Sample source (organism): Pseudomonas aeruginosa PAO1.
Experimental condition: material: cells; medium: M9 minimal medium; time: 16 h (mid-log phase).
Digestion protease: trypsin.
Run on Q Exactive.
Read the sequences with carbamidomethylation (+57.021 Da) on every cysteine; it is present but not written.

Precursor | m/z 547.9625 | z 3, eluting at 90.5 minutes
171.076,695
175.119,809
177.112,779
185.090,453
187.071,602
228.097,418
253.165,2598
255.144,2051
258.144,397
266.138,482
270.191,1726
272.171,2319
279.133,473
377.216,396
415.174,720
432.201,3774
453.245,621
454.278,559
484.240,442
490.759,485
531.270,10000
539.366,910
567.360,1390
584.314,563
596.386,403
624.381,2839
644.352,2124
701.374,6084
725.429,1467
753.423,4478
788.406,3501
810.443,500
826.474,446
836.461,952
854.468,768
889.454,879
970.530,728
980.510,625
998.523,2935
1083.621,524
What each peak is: y1 = 175.12 | y2 = 272.17 | y3 = 432.20 | y4 = 531.27 | y4 2+ = 266.14 | y5 = 644.35 | y6 = 701.37 | y7 = 788.41 | y8 = 889.45 | b2 = 270.19 | b4 = 454.28 | b5 = 567.36 | b6 = 624.38 | b7 = 753.42 | b7 2+ = 377.22 | b8 = 854.47 | b10 = 998.52 | y2-NH3 = 255.14 | y3-NH3 = 415.17 | b2-NH3 = 253.17 | b8-H2O = 836.46 | b10-H2O = 980.51 | b10-H2O 2+ = 490.76 | a5 = 539.37 | a6 = 596.39 | a7 = 725.43 | a8 = 826.47 | a10 = 970.53 | internal PS = 185.09 | internal GE = 187.07 | internal SLG = 258.14 | internal PSLGE = 484.24
Peptide candidates: {"LRPSLGETSGIVCPR": 0.99}
Calculated monoisotopic mass: 1640.8668 Da
Mass error: -0.7 ppm
Matched intensity: 93%
Cleavages seen: 12 of 14
Taxon: Pseudomonas aeruginosa
Neutral mass: 1640.866 Da
Order taken from the database: L1-R2, P3-S4